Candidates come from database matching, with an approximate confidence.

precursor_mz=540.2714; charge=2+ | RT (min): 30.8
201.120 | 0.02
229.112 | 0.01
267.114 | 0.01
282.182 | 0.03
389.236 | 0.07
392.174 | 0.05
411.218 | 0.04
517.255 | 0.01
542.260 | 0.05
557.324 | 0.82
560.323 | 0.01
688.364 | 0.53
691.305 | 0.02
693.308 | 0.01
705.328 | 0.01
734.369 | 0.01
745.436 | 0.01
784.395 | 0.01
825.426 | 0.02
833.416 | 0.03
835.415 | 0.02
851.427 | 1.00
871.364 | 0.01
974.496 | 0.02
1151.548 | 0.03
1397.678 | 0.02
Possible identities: {"DLYMPALEK": "99%"}
PTMs: none
Chemical formula: C49H78N10O15S
Precursor mass error: -8.0 ppm
Intensity explained: 89%
Backbone bonds with an ion: 4 of 8
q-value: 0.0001
Measured neutral mass: 1078.528 Da
Peak annotations:
201.120  a2
389.236  y3
392.174  b3
411.218  internal-PALE
557.324  y5
688.364  y6
691.305  b6
833.416  y7-H2O
851.427  y7

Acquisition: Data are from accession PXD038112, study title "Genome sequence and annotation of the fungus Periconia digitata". Sample source (organism): Periconia digitata. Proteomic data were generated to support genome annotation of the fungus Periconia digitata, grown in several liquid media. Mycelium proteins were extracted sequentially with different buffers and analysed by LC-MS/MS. The sample: strain: Y3 (CNCM I-4278); material: mycelium. Peptides were generated by digestion with trypsin. Instrument | timsTOF Pro.